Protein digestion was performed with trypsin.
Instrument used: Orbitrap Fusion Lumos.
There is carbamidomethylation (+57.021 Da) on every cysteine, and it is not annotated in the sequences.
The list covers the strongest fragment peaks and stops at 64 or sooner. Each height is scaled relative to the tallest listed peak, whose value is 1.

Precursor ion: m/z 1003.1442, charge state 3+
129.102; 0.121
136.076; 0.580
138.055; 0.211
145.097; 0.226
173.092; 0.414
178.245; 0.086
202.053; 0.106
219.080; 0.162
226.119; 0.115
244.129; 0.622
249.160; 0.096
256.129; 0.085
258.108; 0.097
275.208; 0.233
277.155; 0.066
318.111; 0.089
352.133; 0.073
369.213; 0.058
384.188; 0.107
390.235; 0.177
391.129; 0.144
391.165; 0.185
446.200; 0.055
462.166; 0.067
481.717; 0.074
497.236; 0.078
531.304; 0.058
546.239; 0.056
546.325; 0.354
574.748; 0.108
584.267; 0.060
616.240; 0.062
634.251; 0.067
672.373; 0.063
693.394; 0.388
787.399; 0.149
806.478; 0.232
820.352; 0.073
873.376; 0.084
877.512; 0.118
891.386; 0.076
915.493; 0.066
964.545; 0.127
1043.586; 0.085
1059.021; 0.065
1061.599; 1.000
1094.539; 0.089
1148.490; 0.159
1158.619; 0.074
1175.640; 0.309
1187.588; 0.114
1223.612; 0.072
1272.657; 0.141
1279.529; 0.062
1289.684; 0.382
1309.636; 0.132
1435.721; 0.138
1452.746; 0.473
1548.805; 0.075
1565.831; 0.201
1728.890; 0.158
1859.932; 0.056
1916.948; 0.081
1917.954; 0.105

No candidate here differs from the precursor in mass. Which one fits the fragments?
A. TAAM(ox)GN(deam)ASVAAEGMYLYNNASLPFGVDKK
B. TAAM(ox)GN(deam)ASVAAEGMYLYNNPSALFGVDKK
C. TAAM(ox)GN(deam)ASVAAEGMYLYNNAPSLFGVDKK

The answer is B, TAAM(ox)GN(deam)ASVAAEGMYLYNNPSALFGVDKK. A count of matched b and y ions gives 24 for A, 27 for B and 25 for C.

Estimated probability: 90%
Labelled peaks:
129.102: y1-H2O
136.076: Y immonium
145.097: a2
173.092: b2
219.080: AM(ox) internal
226.119: b3-H2O
244.129: b3
249.160: YL-CO internal
256.129: PSA internal
258.108: AEG internal
275.208: y2
277.155: YL internal
318.111: EGM internal
352.133: GMY internal
369.213: PSAL internal
384.188: b5-CH4SO
390.235: y3
391.129: AM(ox)GN(deam) internal
391.165: b4
531.304: y10^2
546.325: y5
616.240: b7-H2O
634.251: b7
693.394: y6
806.478: y7
820.352: b9
873.376: b10-H2O
877.512: y8
891.386: b10
964.545: y9
1043.586: y10-H2O
1059.021: y19^2
1061.599: y10
1094.539: y20^2
1148.490: b13
1158.619: y11-NH3
1175.640: y11
1187.588: y22^2
1272.657: y12-NH3
1279.529: b14
1289.684: y12
1435.721: y13-NH3
1452.746: y13
1548.805: y14-NH3
1565.831: y14
1728.890: y15
1859.932: y16
1916.948: y17
1917.954: y17 isotope